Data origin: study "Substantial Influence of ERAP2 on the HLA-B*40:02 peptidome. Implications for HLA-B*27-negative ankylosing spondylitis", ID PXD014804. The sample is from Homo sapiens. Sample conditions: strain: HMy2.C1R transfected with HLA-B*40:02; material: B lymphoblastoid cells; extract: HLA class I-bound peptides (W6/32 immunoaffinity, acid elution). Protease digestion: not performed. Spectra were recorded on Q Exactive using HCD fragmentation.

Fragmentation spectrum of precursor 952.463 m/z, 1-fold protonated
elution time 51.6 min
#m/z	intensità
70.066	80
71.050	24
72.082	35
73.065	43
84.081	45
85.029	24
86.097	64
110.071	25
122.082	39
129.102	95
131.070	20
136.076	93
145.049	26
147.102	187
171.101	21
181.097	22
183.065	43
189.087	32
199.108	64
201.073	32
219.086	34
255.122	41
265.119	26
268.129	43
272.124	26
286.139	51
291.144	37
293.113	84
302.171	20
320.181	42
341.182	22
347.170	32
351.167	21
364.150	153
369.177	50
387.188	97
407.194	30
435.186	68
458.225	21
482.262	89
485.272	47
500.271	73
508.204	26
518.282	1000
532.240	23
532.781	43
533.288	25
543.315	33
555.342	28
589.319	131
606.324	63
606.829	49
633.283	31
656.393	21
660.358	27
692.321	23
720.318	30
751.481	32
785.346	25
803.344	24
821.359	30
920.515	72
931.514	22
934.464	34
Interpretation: YEAAPTSTL
Posterior probability: 0.99
PTMs: none; Cleavages seen: 7 of 8; Source protein: Serine/threonine-protein kinase VRK3 (VRK3, Q8IV63); Protein positions: 181-189; Organism: Homo sapiens; Neutral mass: 951.456 Da; Order not shown by the fragments: Y1-E2
Labelled peaks: 320.18 = y3 | 518.28 = y5 | 589.32 = y6 | 660.36 = y7 | 293.11 = b2 | 364.15 = b3 | 435.19 = b4 | 532.24 = b5 | 633.28 = b6 | 720.32 = b7 | 821.36 = b8 | 302.17 = y3-H2O | 500.27 = y5-H2O | 265.12 = a2 | 407.19 = a4 | 692.32 = a7 | 181.10 = internal PT-H2O | 189.09 = internal TS | 199.11 = internal PT | 268.13 = internal PTS-H2O | 272.12 = internal EAA | 286.14 = internal PTS | 341.18 = internal AAPT | 369.18 = internal EAAP | 387.19 = internal PTST | 70.07 = imm(P) | 86.10 = imm(L/I) | 136.08 = imm(Y)